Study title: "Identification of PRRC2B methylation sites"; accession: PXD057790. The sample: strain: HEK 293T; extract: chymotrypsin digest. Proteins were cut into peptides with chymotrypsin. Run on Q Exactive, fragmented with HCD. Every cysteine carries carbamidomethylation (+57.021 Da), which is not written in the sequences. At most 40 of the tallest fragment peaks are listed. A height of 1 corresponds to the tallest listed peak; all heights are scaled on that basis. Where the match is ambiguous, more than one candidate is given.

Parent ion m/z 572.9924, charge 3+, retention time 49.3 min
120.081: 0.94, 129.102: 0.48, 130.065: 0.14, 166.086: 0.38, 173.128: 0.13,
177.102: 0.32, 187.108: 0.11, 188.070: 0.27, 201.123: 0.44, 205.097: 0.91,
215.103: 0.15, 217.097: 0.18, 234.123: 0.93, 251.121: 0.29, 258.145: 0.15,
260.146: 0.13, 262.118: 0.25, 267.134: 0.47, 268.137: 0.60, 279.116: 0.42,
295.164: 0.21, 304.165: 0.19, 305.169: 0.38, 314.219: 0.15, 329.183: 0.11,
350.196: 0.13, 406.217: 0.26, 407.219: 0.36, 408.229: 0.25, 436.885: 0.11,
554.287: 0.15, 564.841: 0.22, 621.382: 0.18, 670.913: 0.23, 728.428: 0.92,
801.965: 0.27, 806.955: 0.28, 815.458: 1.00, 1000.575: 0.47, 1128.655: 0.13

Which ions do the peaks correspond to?
205.097: y1 +W; 815.458: y6; 408.229: y6^2; 1000.575: y8 +GK; 564.841: y9^2 +K; 621.382: y10^2 +I; 670.913: y11^2 +V; 728.428: y12^2 +D; 801.965: y13^2 +F; 262.118: b2 +NF; 350.196: b6-18^2; 234.123: a2; 187.108: int(DV-28); 215.103: int(DV); 314.219: int(KGK); 120.081: imm(F)

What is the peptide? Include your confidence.
* NFDVIKGKPIRIMW 99%

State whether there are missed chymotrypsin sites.
The number of missed sites is 1: after F2.

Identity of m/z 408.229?
Peak m/z 408.229 -> y6^2: the last 6 residues (PIRIMW), charge 2+.

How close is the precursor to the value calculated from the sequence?
The error is +0.5 ppm, given a calculated m/z of 572.9921.

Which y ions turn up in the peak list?
y1, y6, y8, y9, y10, y11, y12 and y13.